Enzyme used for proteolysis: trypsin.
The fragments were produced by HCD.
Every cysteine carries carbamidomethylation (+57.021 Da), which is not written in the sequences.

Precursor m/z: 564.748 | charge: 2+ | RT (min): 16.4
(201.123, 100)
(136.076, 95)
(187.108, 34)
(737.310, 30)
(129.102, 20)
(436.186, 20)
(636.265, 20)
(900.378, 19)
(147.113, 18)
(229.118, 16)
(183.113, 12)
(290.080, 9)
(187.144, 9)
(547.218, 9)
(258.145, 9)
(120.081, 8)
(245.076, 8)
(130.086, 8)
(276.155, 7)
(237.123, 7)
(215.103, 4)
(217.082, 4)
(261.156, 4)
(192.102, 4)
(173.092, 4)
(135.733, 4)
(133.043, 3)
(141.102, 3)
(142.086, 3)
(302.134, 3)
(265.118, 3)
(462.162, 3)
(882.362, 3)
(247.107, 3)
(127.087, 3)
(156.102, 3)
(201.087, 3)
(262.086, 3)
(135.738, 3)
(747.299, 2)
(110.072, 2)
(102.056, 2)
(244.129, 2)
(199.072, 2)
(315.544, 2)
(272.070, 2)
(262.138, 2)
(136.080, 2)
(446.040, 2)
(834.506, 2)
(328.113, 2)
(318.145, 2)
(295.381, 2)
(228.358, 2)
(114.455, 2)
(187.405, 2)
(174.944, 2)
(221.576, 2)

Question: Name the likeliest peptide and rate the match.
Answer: DLYTAECEK
Chance of being right: 99%

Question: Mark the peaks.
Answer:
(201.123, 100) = a2
(136.076, 95) = immonium Y
(187.108, 34) = ?
(737.310, 30) = y6
(129.102, 20) = y1-18
(436.186, 20) = y3
(636.265, 20) = y5
(900.378, 19) = y7
(147.113, 18) = y1
(229.118, 16) = b2
(183.113, 12) = ?
(290.080, 9) = EC internal
(187.144, 9) = ?
(547.218, 9) = y4-18
(258.145, 9) = y2-18
(120.081, 8) = ?
(245.076, 8) = ?
(130.086, 8) = y1-17
(276.155, 7) = y2
(237.123, 7) = YT-28 internal
(215.103, 4) = ?
(217.082, 4) = ?
(261.156, 4) = ?
(192.102, 4) = ?
(173.092, 4) = TA internal
(135.733, 4) = ?
(133.043, 3) = immonium C(cam)
(141.102, 3) = ?
(142.086, 3) = ?
(302.134, 3) = TAE internal
(265.118, 3) = YT internal
(462.162, 3) = TAEC internal
(882.362, 3) = y7-18
(247.107, 3) = YT-18 internal
(127.087, 3) = ?
(156.102, 3) = ?
(201.087, 3) = AE internal
(262.086, 3) = EC-28 internal
(135.738, 3) = ?
(747.299, 2) = ?
(110.072, 2) = ?
(102.056, 2) = immonium E
(244.129, 2) = ?
(199.072, 2) = ?
(315.544, 2) = ?
(272.070, 2) = EC-18 internal
(262.138, 2) = ?
(136.080, 2) = ?
(446.040, 2) = ?
(834.506, 2) = ?
(328.113, 2) = ?
(318.145, 2) = ?
(295.381, 2) = ?
(228.358, 2) = ?
(114.455, 2) = ?
(187.405, 2) = ?
(174.944, 2) = ?
(221.576, 2) = ?

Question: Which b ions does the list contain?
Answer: b2.